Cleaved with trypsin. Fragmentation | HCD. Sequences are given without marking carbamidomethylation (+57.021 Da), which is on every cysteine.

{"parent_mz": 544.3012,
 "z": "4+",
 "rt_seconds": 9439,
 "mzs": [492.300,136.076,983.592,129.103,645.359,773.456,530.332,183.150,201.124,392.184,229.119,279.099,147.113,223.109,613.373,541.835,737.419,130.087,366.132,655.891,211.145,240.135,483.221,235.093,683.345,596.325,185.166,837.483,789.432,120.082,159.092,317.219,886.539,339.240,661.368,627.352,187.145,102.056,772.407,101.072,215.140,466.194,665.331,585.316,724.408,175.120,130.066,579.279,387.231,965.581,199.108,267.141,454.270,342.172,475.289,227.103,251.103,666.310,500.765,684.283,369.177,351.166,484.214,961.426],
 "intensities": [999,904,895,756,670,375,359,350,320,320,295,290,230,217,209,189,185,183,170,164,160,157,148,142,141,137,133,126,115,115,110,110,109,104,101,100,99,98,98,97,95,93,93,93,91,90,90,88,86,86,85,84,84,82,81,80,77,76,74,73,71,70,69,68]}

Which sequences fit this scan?
1. EKENLSYDLVPLKN[Deamidated]GGVGIK 0.99

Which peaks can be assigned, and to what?
- a1, 102.056
- y1-H2O, 129.103
- y1-NH3, 130.087
- Y immonium, 136.076
- y1, 147.113
- int. PL-CO, 183.150
- int. LS, 201.124
- int. PL, 211.145
- int. SY-CO, 223.109
- int. DL, 229.119
- b2-H2O, 240.135
- int. SY, 251.103
- int. YD, 279.099
- y3, 317.219
- int. PLK, 339.240
- b6-H2O++, 342.172
- int. SYD, 366.132
- b3-H2O, 369.177
- y8++, 387.231
- int. YDL, 392.184
- int. PLKN[Deamidated], 454.270
- b4-H2O, 483.221
- y10++, 492.300
- y6, 530.332
- y11++, 541.835
- y7, 645.359
- y13++, 655.891
- b6-H2O, 683.345
- y14++, 737.419
- y8, 773.456
- y16++, 837.483
- y9, 886.539
- b8-H2O, 961.426
- y10, 983.592

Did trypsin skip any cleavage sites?
2 skipped, after K2 and K13.